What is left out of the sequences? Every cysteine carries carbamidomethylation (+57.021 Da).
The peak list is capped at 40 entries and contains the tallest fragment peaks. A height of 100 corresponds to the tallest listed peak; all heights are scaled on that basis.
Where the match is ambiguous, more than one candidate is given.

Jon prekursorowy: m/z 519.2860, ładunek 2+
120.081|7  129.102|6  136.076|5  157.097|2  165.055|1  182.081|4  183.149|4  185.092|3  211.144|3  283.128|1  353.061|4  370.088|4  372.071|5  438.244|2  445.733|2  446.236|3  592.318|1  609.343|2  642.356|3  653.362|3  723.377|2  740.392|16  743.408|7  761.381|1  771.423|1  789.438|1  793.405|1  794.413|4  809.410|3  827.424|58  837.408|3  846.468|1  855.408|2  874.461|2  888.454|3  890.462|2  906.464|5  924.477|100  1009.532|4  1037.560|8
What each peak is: 136.08 [imm. Y]; 157.10 [internal PS-CO]; 182.08 [y1]; 183.15 [a2]; 185.09 [internal PS]; 211.14 [b2]; 283.13 [y2]; 642.36 [b6]; 653.36 [y5]; 740.39 [y6]; 809.41 [y7-H2O]; 827.42 [y7]; 906.46 [y8-H2O]; 924.48 [y8]; 1037.56 [p]
ID: LPSSTRITY
P(correct): 0.99
Mass error: +2.1 ppm; Backbone bonds with an ion: 7 of 8; Precursor neutral mass: 1036.557 Da; Order not fixed by the main ion series: T5-R6

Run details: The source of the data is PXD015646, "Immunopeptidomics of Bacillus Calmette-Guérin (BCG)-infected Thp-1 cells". Experimental condition: organism: Homo sapiens infected with Mycobacterium bovis BCG; strain: THP-1; material: macrophage-like cells (PMA-differentiated); treatment: infection with BCG-GFP; extract: HLA class I-bound peptides (W6/32 immunoprecipitation); fraction: pooled odd HPLC fractions. Take into account that no protease digestion was applied to these peptides. The peptides were measured on Orbitrap Fusion Lumos.